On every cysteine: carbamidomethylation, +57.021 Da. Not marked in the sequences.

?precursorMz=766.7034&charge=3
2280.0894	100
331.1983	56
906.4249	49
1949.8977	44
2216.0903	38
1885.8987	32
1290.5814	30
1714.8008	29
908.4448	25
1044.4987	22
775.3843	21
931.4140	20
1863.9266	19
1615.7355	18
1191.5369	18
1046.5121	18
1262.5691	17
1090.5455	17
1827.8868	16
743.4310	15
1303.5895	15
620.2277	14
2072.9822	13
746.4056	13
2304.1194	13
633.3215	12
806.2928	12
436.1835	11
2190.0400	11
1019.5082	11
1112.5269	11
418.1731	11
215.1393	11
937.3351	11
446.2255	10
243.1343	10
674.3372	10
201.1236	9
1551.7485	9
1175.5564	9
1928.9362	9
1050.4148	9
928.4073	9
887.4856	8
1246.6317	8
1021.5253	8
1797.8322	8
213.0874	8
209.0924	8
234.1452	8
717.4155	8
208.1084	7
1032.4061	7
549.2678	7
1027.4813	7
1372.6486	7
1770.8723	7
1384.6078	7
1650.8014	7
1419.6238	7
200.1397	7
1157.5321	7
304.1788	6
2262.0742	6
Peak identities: no assignments
Putative IDs: unknown

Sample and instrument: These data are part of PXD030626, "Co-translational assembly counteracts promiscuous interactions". Taxon: Saccharomyces cerevisiae. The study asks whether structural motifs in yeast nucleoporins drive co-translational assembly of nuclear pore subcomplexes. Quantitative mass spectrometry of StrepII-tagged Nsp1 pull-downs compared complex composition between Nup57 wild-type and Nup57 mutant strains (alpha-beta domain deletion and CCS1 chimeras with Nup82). Experimental condition: material: affinity pull-down eluate. The digest was prepared with trypsin. The instrument was Orbitrap Fusion Lumos. Note that fragments of known charge are reported as if singly charged.